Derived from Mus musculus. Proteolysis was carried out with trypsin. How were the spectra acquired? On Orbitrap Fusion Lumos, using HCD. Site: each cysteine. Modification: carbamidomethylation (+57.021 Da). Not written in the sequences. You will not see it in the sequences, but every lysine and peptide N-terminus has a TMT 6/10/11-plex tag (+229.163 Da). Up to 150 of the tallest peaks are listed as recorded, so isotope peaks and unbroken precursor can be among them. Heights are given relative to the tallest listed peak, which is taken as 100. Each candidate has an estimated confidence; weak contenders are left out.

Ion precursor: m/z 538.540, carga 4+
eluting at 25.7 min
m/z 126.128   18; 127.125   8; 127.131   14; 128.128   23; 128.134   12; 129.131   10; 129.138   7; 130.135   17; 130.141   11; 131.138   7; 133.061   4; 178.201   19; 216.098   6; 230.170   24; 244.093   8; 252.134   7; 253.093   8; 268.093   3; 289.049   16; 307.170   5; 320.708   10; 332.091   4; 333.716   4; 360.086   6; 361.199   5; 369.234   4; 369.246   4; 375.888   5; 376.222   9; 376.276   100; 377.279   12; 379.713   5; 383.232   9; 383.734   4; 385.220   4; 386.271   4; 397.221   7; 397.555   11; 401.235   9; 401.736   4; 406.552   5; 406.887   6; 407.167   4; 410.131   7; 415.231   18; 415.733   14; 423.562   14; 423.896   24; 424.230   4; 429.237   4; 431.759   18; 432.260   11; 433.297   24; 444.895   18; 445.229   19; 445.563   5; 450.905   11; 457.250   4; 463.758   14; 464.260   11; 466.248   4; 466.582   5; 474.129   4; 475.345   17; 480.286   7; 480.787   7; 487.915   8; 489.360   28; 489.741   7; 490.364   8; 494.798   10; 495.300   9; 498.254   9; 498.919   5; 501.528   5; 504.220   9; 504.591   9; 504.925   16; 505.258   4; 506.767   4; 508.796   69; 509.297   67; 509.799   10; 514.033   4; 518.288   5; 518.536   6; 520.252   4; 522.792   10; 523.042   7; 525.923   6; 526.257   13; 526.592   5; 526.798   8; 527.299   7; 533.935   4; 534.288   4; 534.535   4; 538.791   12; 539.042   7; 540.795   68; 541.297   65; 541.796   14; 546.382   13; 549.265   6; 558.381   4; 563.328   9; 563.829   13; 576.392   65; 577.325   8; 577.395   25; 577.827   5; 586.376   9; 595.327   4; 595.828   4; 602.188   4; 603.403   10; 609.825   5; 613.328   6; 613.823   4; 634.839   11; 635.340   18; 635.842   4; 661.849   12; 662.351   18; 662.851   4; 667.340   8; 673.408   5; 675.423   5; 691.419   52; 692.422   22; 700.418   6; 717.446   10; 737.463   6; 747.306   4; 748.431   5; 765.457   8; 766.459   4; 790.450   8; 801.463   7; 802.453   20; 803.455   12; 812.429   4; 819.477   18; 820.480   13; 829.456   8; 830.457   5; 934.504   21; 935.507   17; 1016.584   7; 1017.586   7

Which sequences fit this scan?
RPM(ox)QAPPGHDQDSLK (confidence 99%)

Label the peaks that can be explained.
{"376.276": "y1 +K", "489.360": "y2 +L", "576.392": "y3 +S", "691.419": "y4 +D", "819.477": "y5 +Q", "934.504": "y6 +D", "613.328": "y9^2 +PGH", "661.849": "y10^2 +P", "386.271": "b1 +R", "379.713": "b4^2 +PM(ox)Q", "829.456": "b5 +A", "415.231": "b5^2", "463.758": "b6^2 +P", "540.795": "b8^2 +PG", "406.552": "b9^3 +H", "444.895": "b10^3 +D", "525.923": "b12^3 +QD", "558.381": "y3-H2O", "673.408": "y4-H2O", "801.463": "y5-H2O", "802.453": "y5-NH3", "401.235": "y5-H2O^2", "307.170": "b3-NH3^2", "765.457": "b5-CH4SO", "812.429": "b5-NH3", "1016.584": "b8-CH4SO", "534.288": "precursor-NH3^4", "216.098": "internal DQ-CO", "244.093": "internal DQ", "252.134": "internal PPG", "253.093": "internal HD", "407.167": "internal PGHD", "504.220": "internal PPGHD", "230.170": "tag ion", "126.128": "tag reporter", "127.125": "tag reporter", "127.131": "tag reporter", "128.128": "tag reporter", "128.134": "tag reporter", "129.131": "tag reporter", "129.138": "tag reporter", "130.135": "tag reporter", "130.141": "tag reporter", "131.138": "tag reporter", "377.279": "y1 iso1", "401.736": "y5-H2O^2 iso1", "406.887": "b9^3 iso1", "415.733": "b5^2 iso1", "445.229": "b10^3 iso1", "445.563": "b10^3 iso2", "464.260": "b6^2 iso1", "490.364": "y2 iso1", "534.535": "precursor-NH3^4 iso1", "541.297": "b8^2 iso1", "541.796": "b8^2 iso2", "577.395": "y3 iso1", "662.351": "y10^2 iso1", "662.851": "y10^2 iso2", "692.422": "y4 iso1", "766.459": "b5-CH4SO iso1", "803.455": "y5-NH3 iso1", "820.480": "y5 iso1", "830.457": "b5 iso1", "935.507": "y6 iso1", "1017.586": "b8-CH4SO iso1"}

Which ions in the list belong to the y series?
y1, y2, y3, y4, y5, y6, y9 and y10.

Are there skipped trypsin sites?
None were missed.